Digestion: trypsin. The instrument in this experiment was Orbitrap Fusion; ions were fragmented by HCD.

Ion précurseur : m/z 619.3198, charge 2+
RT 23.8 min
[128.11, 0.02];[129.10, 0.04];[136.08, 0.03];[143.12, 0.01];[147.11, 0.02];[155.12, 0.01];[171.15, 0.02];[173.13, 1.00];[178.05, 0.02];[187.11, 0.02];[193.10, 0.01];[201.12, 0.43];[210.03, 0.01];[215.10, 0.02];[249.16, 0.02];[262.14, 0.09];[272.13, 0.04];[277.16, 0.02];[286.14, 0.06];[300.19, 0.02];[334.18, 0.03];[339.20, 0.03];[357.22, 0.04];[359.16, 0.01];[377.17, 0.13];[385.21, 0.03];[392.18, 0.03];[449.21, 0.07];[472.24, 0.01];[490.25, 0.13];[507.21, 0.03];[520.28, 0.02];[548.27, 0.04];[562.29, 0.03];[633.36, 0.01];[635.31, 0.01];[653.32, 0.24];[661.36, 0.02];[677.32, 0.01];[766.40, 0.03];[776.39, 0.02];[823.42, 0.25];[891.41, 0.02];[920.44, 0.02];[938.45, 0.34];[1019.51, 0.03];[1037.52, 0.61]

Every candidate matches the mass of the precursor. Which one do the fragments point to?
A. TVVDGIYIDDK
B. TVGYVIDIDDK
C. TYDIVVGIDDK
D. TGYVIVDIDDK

A fits best. Matched fragment ions of the b and y series: 12 for A, 8 for B, 4 for C and 5 for D.

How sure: almost certain, 99%
What each peak is:
y1-H2O+: 129.10
imm. Y: 136.08
y1+: 147.11
a2+: 173.13
int VD-CO: 187.11
b2+: 201.12
int VD: 215.10
int IY-CO: 249.16
y2+: 262.14
int VDG: 272.13
int IY: 277.16
int DGI: 286.14
b3+: 300.19
int GIY: 334.18
y3-H2O+: 359.16
y3+: 377.17
int VDGI: 385.21
int YID: 392.18
int DGIY: 449.21
b5+: 472.24
y4+: 490.25
int YIDD: 507.21
y5-H2O+: 635.31
y5+: 653.32
y6+: 766.40
y7+: 823.42
y8-H2O+: 920.44
y8+: 938.45
y9-H2O+: 1019.51
y9+: 1037.52